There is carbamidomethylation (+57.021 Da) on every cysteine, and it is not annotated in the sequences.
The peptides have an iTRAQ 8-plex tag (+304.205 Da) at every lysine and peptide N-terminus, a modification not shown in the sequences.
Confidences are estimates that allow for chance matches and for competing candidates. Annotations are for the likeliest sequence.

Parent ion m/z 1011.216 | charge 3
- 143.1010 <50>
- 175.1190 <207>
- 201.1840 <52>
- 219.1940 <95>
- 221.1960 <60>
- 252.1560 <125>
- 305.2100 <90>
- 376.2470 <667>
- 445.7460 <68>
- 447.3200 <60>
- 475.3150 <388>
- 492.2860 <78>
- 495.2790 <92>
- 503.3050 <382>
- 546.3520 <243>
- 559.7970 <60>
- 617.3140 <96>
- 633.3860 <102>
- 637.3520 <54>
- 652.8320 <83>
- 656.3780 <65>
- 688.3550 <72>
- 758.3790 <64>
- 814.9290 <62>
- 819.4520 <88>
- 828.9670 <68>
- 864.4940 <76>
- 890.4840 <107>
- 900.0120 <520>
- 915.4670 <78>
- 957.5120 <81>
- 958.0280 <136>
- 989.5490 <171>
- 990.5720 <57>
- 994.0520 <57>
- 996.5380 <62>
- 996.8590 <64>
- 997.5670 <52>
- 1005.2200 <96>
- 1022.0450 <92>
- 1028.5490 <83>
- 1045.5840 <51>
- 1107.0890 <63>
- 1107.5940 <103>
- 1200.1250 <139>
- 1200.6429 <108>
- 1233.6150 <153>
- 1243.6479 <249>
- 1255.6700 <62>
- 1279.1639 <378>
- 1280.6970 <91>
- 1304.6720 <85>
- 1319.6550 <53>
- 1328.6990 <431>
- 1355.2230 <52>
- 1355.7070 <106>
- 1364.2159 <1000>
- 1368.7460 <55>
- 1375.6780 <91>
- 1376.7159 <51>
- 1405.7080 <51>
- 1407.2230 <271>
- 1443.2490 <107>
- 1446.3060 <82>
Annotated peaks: 175.1190 is y1 +R; 503.3050 is y4 +TAR; 252.1560 is y4(2+); 1045.5840 is y9; 828.9670 is y15(2+); 864.4940 is y16(2+) +A; 900.0120 is y17(2+) +A; 957.5120 is y18(2+) +D; 1022.0450 is y19(2+) +E; 1107.0890 is y21(2+) +AV; 1200.1250 is y23(2+) +GE; 1243.6479 is y24(2+) +S; 1279.1639 is y25(2+) +A; 1328.6990 is y26(2+) +V; 376.2470 is b1 +A; 475.3150 is b2 +V; 546.3520 is b3 +A; 633.3860 is b4 +S; 819.4520 is b6 +GE; 890.4840 is b7 +A; 989.5490 is b8 +V; 1233.6150 is b10 +ED; 1304.6720 is b11 +A; 1375.6780 is b12 +A; 915.4670 is y8-17; 1028.5490 is y9-17; 1255.6700 is y11-17; 1368.7460 is y12-17; 447.3200 is a2; 1005.2200 is precursor-18(3+); 305.2100 is whole tag; 1107.5940 is y21(2+) M+1
Peptide matches:
1) AVASGEAVEDAAGTLLNILSNLDTARR, probability 0.99
Elemental formula: C121[13C]7H219N38[15N]O45; Cleavages seen: 14 of 26; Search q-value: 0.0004; Organism: Phaeodactylum tricornutum; Neutral mass: 3030.626 Da; Order taken from the database: G5-E6, G13-I18, L19-D23, T24-R26

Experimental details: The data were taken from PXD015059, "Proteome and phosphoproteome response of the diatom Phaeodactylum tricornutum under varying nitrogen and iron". This sample is of Phaeodactylum tricornutum origin. The sample: material: cells. Proteolysis was carried out with trypsin. Data acquired on LTQ Orbitrap Velos.